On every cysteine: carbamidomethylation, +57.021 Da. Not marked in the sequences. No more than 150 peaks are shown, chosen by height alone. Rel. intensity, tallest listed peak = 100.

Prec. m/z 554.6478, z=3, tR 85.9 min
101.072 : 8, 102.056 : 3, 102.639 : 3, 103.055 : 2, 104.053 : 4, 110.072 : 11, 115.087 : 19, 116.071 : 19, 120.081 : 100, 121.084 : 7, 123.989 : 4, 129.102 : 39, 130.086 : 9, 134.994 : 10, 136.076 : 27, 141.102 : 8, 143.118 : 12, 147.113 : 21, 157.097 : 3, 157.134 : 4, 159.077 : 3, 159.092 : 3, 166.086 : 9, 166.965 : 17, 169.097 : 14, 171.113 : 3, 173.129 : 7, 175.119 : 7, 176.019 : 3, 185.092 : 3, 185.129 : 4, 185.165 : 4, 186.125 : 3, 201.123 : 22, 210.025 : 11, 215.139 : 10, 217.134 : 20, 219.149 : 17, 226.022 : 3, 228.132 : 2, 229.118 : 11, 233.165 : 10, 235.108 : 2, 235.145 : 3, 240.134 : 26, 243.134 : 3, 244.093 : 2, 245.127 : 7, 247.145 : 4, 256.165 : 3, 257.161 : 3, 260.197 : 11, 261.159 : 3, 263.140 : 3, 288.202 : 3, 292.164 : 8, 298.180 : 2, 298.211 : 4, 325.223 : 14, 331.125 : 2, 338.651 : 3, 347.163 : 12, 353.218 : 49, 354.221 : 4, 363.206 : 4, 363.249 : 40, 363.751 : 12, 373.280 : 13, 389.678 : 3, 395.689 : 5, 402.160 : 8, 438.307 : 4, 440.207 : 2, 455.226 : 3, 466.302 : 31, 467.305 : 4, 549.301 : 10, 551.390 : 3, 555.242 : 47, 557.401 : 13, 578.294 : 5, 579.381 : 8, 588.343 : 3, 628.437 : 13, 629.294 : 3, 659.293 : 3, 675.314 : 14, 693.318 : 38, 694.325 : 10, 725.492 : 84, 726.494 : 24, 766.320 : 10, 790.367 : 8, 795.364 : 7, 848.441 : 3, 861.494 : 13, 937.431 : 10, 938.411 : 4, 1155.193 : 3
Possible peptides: {"YKASQDPFPAAIILK": "secure"}
Mods: none
Theoretical neutral mass: 1660.9188 Da
Precursor error: +1.6 ppm
Backbone bonds with an ion: 11 of 14
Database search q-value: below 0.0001
Protein: Lymphokine-activated killer T-cell-originated protein kinase (PBK, Q96KB5)
Species: Homo sapiens
Observed mass: 1660.922 Da
Matched peaks: Q immonium (101.072), F immonium (120.081), F immonium iso1 (121.084), y1-H2O (129.102), y1-NH3 (130.086), Y immonium (136.076), int. PA-CO (141.102), y1 (147.113), int. AI-CO (157.134), int. AS (159.077), int. PA (169.097), int. AI (185.129), int. PF-CO (217.134), int. PAA (240.134), int. QD (244.093), int. PF (245.127), int. AAI (256.165), y2 (260.197), b2 (292.164), int. AII (298.211), int. SQD (331.125), b6-NH3^2 (338.651), b6^2 (347.163), int. PAAI (353.218), int. PAAI iso1 (354.221), b3 (363.206), y7^2 (363.249), y7^2 iso1 (363.751), y3 (373.280), b7^2 (395.689), int. ASQD (402.160), int. PAAII (466.302), int. PAAII iso1 (467.305), y5 (557.401), b5 (578.294), int. PAAIIL (579.381), y6 (628.437), b6-H2O (675.314), b6 (693.318), b6 iso1 (694.325), y7 (725.492), y7 iso1 (726.494), b7 (790.367), b8 (937.431)

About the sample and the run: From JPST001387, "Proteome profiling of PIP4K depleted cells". Sample organism: Homo sapiens. Sample conditions: strain: U2OS; material: cells. The sample was digested using trypsin. Instrument | Q Exactive.